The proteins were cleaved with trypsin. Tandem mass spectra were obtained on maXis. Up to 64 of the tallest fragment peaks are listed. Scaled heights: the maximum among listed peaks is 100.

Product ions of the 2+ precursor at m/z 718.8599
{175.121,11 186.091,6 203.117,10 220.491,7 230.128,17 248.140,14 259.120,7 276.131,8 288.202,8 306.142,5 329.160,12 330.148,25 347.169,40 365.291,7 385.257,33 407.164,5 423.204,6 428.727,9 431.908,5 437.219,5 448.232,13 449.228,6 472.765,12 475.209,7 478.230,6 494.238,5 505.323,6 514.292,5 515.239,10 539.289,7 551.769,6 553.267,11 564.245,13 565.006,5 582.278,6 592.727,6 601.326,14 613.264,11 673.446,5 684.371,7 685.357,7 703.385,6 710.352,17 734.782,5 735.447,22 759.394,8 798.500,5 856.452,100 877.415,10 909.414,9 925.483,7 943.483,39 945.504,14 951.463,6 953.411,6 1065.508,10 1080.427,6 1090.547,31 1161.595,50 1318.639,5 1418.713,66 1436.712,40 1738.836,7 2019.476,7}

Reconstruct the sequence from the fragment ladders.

Taking the precursor at m/z 718.8599 with its charge of 2+, we get a neutral mass of 1435.705 Da.

y ladder from the C-terminus, baseline water + proton = 19.018:
y1 175.121: +156.103 = R
y2 288.202: +113.081 = L/I
y3 385.257: +97.055 = P
y4 514.292: +129.035 = E
y5 601.326: +87.034 = S
y7 759.394: +158.068 = a gap (could be A + S, or G + T, in either order)
y8 856.452: +97.058 = P
y9 943.483: +87.031 = S
y10 1090.547: +147.064 = F
y11 1161.595: +71.048 = A
Gap between the last y ion and the whole peptide (MH+): 275.12 = a gap (could be F + Q, or K + M(+15.99), in either order)

With a proton (1.007) as the starting point, the b ladder from the N-terminus reads:
b2 276.131: +275.124 = a gap (could be F + Q, or K + M(+15.99), in either order)
b3 347.169: +71.038 = A
b4 494.238: +147.069 = F

These steps get as far as [gap 275.124]AFSP[gap 158.068]SEPLR, leaving the gaps open. Each L may be isoleucine.

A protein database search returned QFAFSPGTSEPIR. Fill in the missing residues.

275.124: QF, 275.127 by calculation
158.068: GT, 158.069 by calculation
The whole peptide comes to 1435.710 Da, against 1435.705 measured.

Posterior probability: 99%
Annotated peaks:
175.121: y1
288.202: y2
385.257: y3
514.292: y4
601.326: y5
759.394: y7
856.452: y8
428.727: y8++
943.483: y9
1090.547: y10
1161.595: y11
276.131: b2
347.169: b3
494.238: b4
684.371: y6-H2O
685.357: y6-NH3
925.483: y9-H2O
329.160: b3-H2O
330.148: b3-NH3
564.245: b5-NH3
248.140: a2
710.352: parent-NH3++
1436.712: parent
306.142: internal AFS